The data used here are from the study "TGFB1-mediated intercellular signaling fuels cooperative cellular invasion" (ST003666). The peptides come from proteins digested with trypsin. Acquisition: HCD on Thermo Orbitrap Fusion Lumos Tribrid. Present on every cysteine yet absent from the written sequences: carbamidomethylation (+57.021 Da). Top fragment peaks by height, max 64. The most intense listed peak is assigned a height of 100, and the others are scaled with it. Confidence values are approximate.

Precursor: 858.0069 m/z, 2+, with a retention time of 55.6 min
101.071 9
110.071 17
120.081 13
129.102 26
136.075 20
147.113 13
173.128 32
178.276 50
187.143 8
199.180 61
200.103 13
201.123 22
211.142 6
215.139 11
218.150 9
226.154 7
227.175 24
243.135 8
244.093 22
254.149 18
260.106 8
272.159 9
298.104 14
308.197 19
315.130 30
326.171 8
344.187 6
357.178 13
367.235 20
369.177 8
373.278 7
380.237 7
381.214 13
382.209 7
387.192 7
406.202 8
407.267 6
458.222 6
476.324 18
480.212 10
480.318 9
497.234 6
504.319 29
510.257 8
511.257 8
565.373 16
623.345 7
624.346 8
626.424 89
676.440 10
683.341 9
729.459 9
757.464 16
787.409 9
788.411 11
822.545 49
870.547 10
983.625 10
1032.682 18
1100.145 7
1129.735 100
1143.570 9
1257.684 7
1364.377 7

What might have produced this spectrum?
{"SLAQDAPPLPVPGVLLK": "very strong, 99%"}

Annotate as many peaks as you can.
y11 at 1129.735 | y6 at 626.424 | y8 at 822.545 | a2 at 173.128 | int AQD at 315.130 | int PPLPV at 504.319 | y1-H2O at 129.102 | b2 at 201.123 | int PGVL at 367.235 | int PPL at 308.197 | b3-H2O at 254.149 | y10 at 1032.682 | y11(2+) at 565.373 | y1 at 147.113 | imm Q at 101.071 | b3 at 272.159 | b7 at 683.341 | int PGVLL at 480.318 | b4-H2O at 382.209 | y3 at 373.278 | int PLPV at 407.267 | b5-H2O at 497.234